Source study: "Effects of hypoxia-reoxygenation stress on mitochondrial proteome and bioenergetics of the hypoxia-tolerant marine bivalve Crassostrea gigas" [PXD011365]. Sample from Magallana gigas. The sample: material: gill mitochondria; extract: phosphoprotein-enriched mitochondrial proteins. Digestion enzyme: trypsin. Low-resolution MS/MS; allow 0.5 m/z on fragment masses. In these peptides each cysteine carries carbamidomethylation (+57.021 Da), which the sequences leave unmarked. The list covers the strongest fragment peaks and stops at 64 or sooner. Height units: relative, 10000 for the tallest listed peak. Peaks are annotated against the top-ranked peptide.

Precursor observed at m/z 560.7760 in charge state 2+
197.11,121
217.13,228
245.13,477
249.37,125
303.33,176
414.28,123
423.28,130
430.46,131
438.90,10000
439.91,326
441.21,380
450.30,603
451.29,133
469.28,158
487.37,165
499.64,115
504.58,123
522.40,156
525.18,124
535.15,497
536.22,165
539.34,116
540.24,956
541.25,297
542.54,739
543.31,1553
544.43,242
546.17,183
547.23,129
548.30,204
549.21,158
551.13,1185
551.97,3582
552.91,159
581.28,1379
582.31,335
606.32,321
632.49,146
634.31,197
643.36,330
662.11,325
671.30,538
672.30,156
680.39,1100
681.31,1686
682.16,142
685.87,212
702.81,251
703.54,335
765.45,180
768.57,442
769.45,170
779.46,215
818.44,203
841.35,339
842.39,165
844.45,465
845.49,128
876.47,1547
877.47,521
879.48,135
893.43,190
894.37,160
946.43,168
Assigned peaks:
y7++	438.90
prec-H2O++	551.97
y7	876.47
y4	581.28
y5	680.39
b5	540.24
y3	450.30
b6	671.30
y7 isotope	877.47
b2	245.13
b4	441.21
y4 isotope	582.31
a6	643.36
b5 isotope	541.25
a2	217.13
y6	779.46
b7	818.44
b6 isotope	672.30
y3 isotope	451.29
Top candidate: DEPVVMFQR (secure)
Elemental formula: C49H77N13O15S
Calculated monoisotopic mass: 1119.5383 Da
Precursor error: -0.7 ppm
Matched intensity: 63%
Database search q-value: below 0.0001
Residues the ladder does not order: D1-E2, Q8-R9